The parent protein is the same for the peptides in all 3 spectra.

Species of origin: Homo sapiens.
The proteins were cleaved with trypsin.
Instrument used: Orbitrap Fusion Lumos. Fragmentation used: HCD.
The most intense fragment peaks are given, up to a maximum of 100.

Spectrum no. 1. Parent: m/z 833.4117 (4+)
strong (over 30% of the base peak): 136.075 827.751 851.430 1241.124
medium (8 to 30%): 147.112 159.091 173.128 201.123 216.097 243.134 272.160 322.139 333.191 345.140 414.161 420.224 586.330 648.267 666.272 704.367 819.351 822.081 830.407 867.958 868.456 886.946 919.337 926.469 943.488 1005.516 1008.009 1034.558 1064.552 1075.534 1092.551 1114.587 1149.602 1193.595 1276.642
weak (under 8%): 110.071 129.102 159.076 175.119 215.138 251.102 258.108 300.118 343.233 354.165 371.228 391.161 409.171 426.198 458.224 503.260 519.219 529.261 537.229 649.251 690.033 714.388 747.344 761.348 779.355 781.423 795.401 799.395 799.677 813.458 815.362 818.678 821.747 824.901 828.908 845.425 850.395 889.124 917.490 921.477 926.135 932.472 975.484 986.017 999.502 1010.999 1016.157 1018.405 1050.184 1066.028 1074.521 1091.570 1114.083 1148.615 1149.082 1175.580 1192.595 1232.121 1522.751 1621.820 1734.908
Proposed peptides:
* TGYSQELAPSDNPHVLVDTLTSHSFTLSWK 0.99
Labelled peaks:
imm H	110.071
y_1-H2O	129.102
imm Y	136.075
y_1	147.112
b_2	159.076
imm W	159.091
int LS-CO	173.128
int LS	201.123
int TL	215.138
int SQ	216.097
int EL	243.134
int YS	251.102
int QE	258.108
int PSD	300.118
b_3	322.139
y_2	333.191
int SQE	345.140
b_4-H2O	391.161
b_4	409.171
int PSDN	414.161
y_3	420.224
int SQEL	458.224
y_8^2	503.260
b_5-H2O	519.219
b_5	537.229
b_6-H2O	648.267
b_6-NH3	649.251
b_6	666.272
y_18^3	690.033
y_12^2	704.367
b_7-H2O	761.348
b_7	779.355
y_6	781.423
y_21^3	795.401
y_22^3	827.751
parent-H2O^4	828.908
b_8	850.395
y_23^3	851.430
y_15^2	867.958
y_7	868.456
y_24^3	889.124
y_16^2	917.490
y_17^2	986.017
y_8	1005.516
y_19^2	1091.570
y_9	1092.551
y_20^2	1149.082
y_10-H2O	1175.580
y_21^2	1192.595
y_10	1193.595
y_22-H2O^2	1232.121
y_22^2	1241.124
y_23^2	1276.642
y_13	1522.751
y_14	1621.820
y_15	1734.908

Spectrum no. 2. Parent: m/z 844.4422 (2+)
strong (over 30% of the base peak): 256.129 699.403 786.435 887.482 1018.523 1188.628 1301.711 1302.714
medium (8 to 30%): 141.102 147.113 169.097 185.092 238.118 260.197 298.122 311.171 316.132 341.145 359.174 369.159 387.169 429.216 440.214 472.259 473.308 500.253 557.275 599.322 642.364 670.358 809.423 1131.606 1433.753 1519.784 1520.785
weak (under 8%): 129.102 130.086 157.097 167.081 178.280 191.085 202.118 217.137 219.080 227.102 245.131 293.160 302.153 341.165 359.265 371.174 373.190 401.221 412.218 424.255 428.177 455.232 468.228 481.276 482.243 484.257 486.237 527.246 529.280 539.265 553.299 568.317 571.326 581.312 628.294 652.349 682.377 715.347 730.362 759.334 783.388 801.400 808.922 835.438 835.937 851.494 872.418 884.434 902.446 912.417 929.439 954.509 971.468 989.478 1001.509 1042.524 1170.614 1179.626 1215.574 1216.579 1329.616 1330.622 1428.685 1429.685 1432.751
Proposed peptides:
* APSMLGLMTSPENVLK 0.99
Labelled peaks:
y_1-H2O	129.102
y_1-NH3	130.086
a_2	141.102
y_1	147.113
int PS-CO	157.097
int PS-H2O	167.081
b_2	169.097
int PS	185.092
int SM-CO	191.085
int ML-CO	217.137
int SM	219.080
int PE	227.102
b_3-H2O	238.118
int ML	245.131
b_3	256.129
y_2	260.197
int PSM-H2O	298.122
int MLG	302.153
int PSM	316.132
int PEN	341.145
a_4	359.174
y_3	359.265
b_4-H2O	369.159
b_4	387.169
int SPEN	428.177
int PSML	429.216
int PENV	440.214
a_5	472.259
y_4	473.308
b_5-H2O	482.243
int PSMLG	486.237
b_5	500.253
a_6	529.280
b_6-H2O	539.265
int PENVL	553.299
b_6	557.275
int PSMLGL	599.322
a_7	642.364
b_7-H2O	652.349
b_7	670.358
y_6-NH3	682.377
y_6	699.403
b_8-H2O	783.388
y_7	786.435
b_8	801.400
y_15^2	808.922
y_15^2 M+1	809.423
parent-H2O^2	835.438
b_9-H2O	884.434
y_8	887.482
b_9	902.446
b_10-H2O	971.468
b_10	989.478
y_9	1018.523
y_10	1131.606
y_11-H2O	1170.614
y_11	1188.628
b_12	1215.574
b_12 M+1	1216.579
y_12	1301.711
y_12 M+1	1302.714
b_13	1329.616
b_13 M+1	1330.622
b_14	1428.685
b_14 M+1	1429.685
y_13	1432.751
y_13 M+1	1433.753
y_14	1519.784
y_14 M+1	1520.785

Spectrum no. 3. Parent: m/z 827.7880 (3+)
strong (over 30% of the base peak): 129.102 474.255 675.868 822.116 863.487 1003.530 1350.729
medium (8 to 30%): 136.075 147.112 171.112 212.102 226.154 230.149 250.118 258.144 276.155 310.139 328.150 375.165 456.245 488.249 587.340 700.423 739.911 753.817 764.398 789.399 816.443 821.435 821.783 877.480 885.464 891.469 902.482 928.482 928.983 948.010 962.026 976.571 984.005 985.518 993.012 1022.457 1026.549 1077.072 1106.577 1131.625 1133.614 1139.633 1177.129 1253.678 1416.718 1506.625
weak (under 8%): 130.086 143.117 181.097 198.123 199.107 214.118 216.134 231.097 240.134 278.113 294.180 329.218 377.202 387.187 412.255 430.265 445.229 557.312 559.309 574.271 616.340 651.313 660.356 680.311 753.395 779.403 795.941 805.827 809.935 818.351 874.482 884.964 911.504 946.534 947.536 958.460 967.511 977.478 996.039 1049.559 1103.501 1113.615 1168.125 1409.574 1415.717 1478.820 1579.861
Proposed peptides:
* KSLTETELTKPNYLYLLPTEK 0.99
Labelled peaks:
y_1-H2O	129.102
y_1-NH3	130.086
imm Y	136.075
y_1	147.112
b_2-H2O	198.123
b_2-NH3	199.107
int PN	212.102
b_2	216.134
int KP	226.154
int TK	230.149
int TE	231.097
int NY-CO	250.118
y_2-H2O	258.144
y_2	276.155
int NY	278.113
int PTE-H2O	310.139
int PTE	328.150
b_3	329.218
int PNY	375.165
y_3	377.202
b_4-H2O	412.255
b_4	430.265
int LTET	445.229
y_4-H2O	456.245
y_4	474.255
int PNYL	488.249
b_10-H2O^2	557.312
b_5	559.309
y_5	587.340
int PNYLY	651.313
b_6	660.356
y_11^2	675.868
y_6	700.423
y_12^2	739.911
b_13^2	753.395
int PNYLYL	764.398
b_7	789.399
b_14^2	809.935
parent-H2O^3	821.783
parent-NH3^3	822.116
y_7	863.487
a_8	874.482
b_15^2	891.469
b_8	902.482
y_15^2	911.504
b_16^2	948.010
y_16^2	962.026
y_8	976.571
b_9-H2O	985.518
b_17-NH3^2	996.039
b_9	1003.530
y_17^2	1026.549
y_18^2	1077.072
b_10-H2O	1113.615
b_10	1131.625
y_19^2	1133.614
y_9	1139.633
b_20^2	1168.125
y_20^2	1177.129
y_10	1253.678
y_11	1350.729
y_12	1478.820
y_13	1579.861

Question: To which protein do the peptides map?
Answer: Oncostatin-M-specific receptor subunit beta (OSMR, Q99650).

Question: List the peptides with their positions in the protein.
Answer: TGYSQELAPSDNPHVLVDTLTSHSFTLSWK (617-646), KSLTETELTKPNYLYLLPTEK (825-845), APSMLGLMTSPENVLK (880-895).

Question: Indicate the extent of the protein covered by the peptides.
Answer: Residues covered: 67; residues in the protein: 979; coverage: 7%.